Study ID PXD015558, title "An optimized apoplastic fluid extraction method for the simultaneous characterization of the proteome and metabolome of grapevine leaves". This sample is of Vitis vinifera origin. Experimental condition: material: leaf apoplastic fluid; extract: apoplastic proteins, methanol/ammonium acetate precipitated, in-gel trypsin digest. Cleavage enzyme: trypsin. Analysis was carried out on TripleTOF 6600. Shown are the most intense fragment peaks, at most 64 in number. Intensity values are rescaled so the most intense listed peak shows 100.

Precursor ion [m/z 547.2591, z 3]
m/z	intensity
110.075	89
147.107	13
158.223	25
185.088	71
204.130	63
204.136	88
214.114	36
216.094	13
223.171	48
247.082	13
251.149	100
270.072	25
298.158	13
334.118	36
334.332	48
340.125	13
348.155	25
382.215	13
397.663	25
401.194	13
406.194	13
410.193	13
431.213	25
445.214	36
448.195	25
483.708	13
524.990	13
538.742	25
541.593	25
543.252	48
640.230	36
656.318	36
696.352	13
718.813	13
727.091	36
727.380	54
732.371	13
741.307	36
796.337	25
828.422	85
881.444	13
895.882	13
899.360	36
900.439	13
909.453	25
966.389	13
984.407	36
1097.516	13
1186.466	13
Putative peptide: HIGGC[Carbamidomethyl]DTATALHSDGK (prob. 99%)
Modifications: carbamidomethylation on C5
Chemical formula: C66H106N22O25S
Calculated monoisotopic mass: 1638.7420 Da
Intensity explained: 51%
Bond coverage: 9 of 15
Marked peaks: 110.075 is a1+, 204.136 is y2+, 251.149 is b2+, 340.125 is int(HSD), 397.663 is b8-H2O++, 406.194 is y4+, 448.195 is b9-H2O++, 483.708 is b10-H2O++, 541.593 is prec-NH3+++, 543.252 is y5+, 640.230 is b6+, 656.318 is y6+, 718.813 is b14++, 727.380 is y7+, 741.307 is b7+, 828.422 is y8+, 881.444 is y9-H2O+, 966.389 is b10-H2O+, 984.407 is b10+, 1097.516 is b11+